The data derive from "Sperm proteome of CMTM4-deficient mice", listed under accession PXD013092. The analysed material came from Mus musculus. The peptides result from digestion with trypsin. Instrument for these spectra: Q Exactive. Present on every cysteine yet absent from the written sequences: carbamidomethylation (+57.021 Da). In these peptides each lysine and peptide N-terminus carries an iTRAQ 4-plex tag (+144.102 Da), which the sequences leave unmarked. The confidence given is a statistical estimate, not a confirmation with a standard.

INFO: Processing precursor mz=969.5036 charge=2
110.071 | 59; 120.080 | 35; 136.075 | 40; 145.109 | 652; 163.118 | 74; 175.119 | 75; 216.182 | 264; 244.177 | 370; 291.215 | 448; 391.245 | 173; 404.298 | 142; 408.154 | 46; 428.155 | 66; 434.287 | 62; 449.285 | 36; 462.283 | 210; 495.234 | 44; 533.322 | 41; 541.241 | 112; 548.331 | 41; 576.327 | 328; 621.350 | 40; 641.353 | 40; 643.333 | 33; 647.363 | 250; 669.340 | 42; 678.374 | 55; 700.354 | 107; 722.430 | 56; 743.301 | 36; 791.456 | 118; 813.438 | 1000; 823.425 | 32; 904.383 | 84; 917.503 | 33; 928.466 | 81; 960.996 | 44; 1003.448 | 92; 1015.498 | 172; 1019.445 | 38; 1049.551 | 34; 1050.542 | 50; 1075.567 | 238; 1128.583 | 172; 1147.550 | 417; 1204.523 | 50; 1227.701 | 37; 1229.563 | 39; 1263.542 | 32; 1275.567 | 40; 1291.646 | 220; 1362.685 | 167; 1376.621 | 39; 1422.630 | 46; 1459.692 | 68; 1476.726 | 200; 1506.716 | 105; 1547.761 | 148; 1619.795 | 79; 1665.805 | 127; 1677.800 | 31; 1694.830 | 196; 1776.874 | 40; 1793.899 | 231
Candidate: VFANAYLSDLGGCIK + a sodium ion in place of a proton (+21.982 Da) (site open)
Reliability: 0.90
Close rivals: none
Labelled peaks:
291.215 → y1+
404.298 → y2+
621.350 → y4+
678.374 → y5+
791.456 → y6+
928.466 → y7+
1015.498 → y8+
1128.583 → y9+
1291.646 → y10+
1362.685 → y11+
1476.726 → y12+
1547.761 → y13+
1694.830 → y14+
244.177 → b1+
391.245 → b2+
462.283 → b3+
576.327 → b4+
647.363 → b5+
1147.550 → b9+
1459.692 → y12-NH3+
1677.800 → y14-NH3+
216.182 → a1+
434.287 → a3+
548.331 → a4+
960.996 → precursor-NH3++
120.080 → imm(F)
136.075 → imm(Y)
145.109 → cleaved tag